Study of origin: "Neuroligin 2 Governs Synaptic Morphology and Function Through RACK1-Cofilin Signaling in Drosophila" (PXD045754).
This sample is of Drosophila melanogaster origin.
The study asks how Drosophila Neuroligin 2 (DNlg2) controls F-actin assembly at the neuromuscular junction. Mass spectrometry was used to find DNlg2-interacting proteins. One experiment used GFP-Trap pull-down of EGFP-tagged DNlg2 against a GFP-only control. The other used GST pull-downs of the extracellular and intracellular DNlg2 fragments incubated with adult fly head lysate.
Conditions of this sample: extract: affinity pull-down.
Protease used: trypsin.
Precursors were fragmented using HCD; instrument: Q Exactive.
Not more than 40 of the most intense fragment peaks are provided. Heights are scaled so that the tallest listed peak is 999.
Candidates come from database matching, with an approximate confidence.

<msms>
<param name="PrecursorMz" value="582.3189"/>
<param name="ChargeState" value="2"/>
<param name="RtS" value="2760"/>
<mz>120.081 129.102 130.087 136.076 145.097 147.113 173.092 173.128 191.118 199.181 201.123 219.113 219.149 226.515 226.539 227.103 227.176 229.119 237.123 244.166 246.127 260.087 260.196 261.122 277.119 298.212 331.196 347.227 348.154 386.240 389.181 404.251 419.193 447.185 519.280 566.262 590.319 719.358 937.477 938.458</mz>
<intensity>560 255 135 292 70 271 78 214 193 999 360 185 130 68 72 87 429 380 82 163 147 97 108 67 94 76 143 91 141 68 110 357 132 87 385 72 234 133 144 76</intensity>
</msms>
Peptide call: IIAFEAN(deam)GSLK, probability 99%
Mods: deamidation on N7; Elemental formula: C53H86N12O17; Monoisotopic mass: 1162.6234 Da; Bond coverage: 9 of 10; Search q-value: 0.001; Protein: Apolipophorins (apolpp, Q9V496); Position in protein: 1508-1518; Organism: Drosophila melanogaster
Marked peaks: 120.081 [imm(F)] | 129.102 [y(1)-18] | 130.087 [y(1)-17] | 147.113 [y(1)] | 173.128 [int. SL-28] | 191.118 [int. AF-28] | 199.181 [a(2)] | 201.123 [int. SL] | 219.113 [int. AF] | 227.176 [b(2)] | 260.087 [int. N(deam)GS] | 260.196 [y(2)] | 277.119 [int. FE] | 298.212 [b(3)] | 347.227 [y(3)] | 348.154 [int. AFE] | 386.240 [y(4)-18] | 404.251 [y(4)] | 419.193 [int. AFEA] | 519.280 [y(5)] | 590.319 [y(6)] | 719.358 [y(7)] | 937.477 [y(9)]